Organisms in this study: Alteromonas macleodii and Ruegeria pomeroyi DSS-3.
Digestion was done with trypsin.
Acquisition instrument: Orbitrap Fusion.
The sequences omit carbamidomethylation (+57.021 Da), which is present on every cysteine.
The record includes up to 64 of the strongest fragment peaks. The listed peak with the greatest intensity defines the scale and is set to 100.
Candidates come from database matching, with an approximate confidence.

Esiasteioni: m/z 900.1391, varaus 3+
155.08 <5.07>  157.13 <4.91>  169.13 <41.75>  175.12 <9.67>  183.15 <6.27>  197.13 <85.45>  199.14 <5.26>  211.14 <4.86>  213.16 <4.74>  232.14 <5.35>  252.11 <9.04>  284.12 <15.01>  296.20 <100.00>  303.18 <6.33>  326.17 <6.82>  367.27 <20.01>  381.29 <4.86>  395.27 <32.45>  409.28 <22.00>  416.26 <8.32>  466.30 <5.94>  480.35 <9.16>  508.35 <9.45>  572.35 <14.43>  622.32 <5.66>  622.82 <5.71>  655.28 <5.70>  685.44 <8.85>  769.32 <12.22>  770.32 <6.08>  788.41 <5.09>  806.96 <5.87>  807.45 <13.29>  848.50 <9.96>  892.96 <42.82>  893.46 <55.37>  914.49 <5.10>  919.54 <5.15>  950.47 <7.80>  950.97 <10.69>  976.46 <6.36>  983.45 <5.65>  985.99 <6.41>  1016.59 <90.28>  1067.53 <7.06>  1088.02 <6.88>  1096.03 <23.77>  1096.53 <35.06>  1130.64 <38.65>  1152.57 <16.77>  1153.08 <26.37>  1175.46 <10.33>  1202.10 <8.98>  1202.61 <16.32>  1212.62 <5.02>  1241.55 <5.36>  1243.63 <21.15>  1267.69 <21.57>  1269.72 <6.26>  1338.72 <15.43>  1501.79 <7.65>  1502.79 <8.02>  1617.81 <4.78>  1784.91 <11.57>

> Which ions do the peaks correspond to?
y1 +R: 175.12
y2 +G: 232.14
y3 +A: 303.18
y4 +I: 416.26
y6 +GV: 572.35
y7 +L: 685.44
y8 +Y: 848.50
y9 +A: 919.54
y10 +P: 1016.59
y11 +N: 1130.64
y12 +H: 1267.69
y13 +A: 1338.72
y14 +Y: 1501.79
y17 +PAD: 1784.91
y17(2+): 892.96
y18(2+) +D: 950.47
y19(2+) +A: 985.99
y20(2+) +Y: 1067.53
y21(2+) +G: 1096.03
y22(2+) +L: 1152.57
y23(2+) +V: 1202.10
b2 +VP: 197.13
b3 +V: 296.20
b4 +V: 395.27
b5 +L: 508.35
b9: 914.49
a2: 169.13
a4: 367.27
a5: 480.35
internal VV: 199.14
internal VL: 213.16
internal HN: 252.11
internal ADP: 284.12
internal PVVL: 409.28
internal PVVLG: 466.30
internal PADYAH: 655.28
y17(2+)+i: 893.46
y18(2+)+i: 950.97
y21(2+)+i: 1096.53
y22(2+)+i: 1153.08
y23(2+)+i: 1202.61
y14+i: 1502.79

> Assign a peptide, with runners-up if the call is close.
VPVVLGYADPADYAHNPAYLGVIAGR (0.99)

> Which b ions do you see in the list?
b2, b3, b4, b5 and b9.

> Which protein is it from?
Aldose 1-epimerase (galM, Q5LV45, Ruegeria pomeroyi), residues 30 to 55.

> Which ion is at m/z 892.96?
That's y17(2+) at m/z 892.96, in other words the last 17 residues (PADYAHNPAYLGVIAGR), charge 2+.

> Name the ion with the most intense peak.
m/z 296.20 corresponds to b3, i.e. the first 3 residues (VPV), charge 1+.